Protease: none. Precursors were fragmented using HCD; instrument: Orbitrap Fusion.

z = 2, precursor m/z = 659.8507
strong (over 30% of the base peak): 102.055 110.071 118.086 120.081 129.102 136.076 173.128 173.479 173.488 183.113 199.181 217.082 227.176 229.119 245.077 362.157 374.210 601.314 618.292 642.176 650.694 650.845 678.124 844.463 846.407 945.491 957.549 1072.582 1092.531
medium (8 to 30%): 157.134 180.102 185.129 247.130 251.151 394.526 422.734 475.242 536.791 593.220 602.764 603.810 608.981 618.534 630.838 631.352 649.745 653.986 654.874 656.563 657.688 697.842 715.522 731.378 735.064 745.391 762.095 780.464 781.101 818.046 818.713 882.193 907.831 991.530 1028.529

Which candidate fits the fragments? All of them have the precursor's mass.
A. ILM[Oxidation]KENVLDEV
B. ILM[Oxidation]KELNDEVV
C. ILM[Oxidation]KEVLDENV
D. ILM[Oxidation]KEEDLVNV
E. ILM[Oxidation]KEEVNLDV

Result: A, ILM[Oxidation]KENVLDEV. Compare the matched b and y ions: 16 for A, 7 for B, 7 for C, 7 for D and 7 for E.

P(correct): 0.99
Fragment annotation:
| m/z | ion |
|---|---|
| 102.06 | immonium E |
| 118.09 | y1 |
| 199.18 | a2 |
| 217.08 | int(DE-CO) |
| 227.18 | b2 |
| 229.12 | y2-H2O |
| 245.08 | int(DE) |
| 247.13 | y2 |
| 362.16 | y3 |
| 374.21 | b3 |
| 422.73 | b7^2 |
| 475.24 | y4 |
| 536.79 | b9^2 |
| 601.31 | b10^2 |
| 631.35 | b5 |
| 650.85 | precursor-H2O^2 |
| 745.39 | b6 |
| 780.46 | b7-CH4SO |
| 844.46 | b7 |
| 945.49 | y8 |
| 957.55 | b8 |
| 1028.53 | y9-CH4SO |
| 1072.58 | b9 |
| 1092.53 | y9 |